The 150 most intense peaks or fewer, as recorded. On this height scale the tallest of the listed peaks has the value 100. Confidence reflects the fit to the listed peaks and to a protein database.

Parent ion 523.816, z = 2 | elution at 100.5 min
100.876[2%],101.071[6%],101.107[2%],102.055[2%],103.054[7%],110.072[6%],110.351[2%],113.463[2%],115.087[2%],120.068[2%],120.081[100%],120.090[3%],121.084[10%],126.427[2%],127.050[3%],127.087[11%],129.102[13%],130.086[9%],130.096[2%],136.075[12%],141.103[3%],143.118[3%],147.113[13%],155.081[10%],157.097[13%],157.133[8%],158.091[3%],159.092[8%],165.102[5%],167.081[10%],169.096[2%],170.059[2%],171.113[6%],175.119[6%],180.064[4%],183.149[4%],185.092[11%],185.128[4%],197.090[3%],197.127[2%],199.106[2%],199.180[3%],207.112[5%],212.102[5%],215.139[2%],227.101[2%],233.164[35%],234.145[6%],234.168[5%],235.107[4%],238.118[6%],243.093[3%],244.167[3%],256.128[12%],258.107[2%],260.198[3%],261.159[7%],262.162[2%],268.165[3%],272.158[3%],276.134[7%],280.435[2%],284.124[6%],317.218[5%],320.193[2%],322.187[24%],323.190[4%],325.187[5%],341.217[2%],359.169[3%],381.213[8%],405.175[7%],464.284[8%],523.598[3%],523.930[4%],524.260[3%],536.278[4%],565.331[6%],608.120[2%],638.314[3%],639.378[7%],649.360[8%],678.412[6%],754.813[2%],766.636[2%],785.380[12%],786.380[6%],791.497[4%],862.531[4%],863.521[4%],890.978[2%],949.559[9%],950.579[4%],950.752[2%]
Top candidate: PSAILTFGLK (99%)
Calculated monoisotopic mass: 1045.6172 Da
Share of listed intensity explained: 40%
Backbone bonds with an ion: 9 of 9
Residues the ladder does not order: none
Peak assignments: y1 = 147.11, y2 = 260.20, y3 = 317.22, y4 = 464.28, y5 = 565.33, y6 = 678.41, y7 = 791.50, y8 = 862.53, y9 = 949.56, b2 = 185.09, b3 = 256.13, y1-H2O = 129.10, y1-NH3 = 130.09, b2-H2O = 167.08, b3-H2O = 238.12, a2 = 157.10, int SAI = 272.16, imm K = 101.11, imm F = 120.08, imm F 13C = 121.08

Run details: The digestion used trypsin. Spectra from Q Exactive, fragmentation method HCD.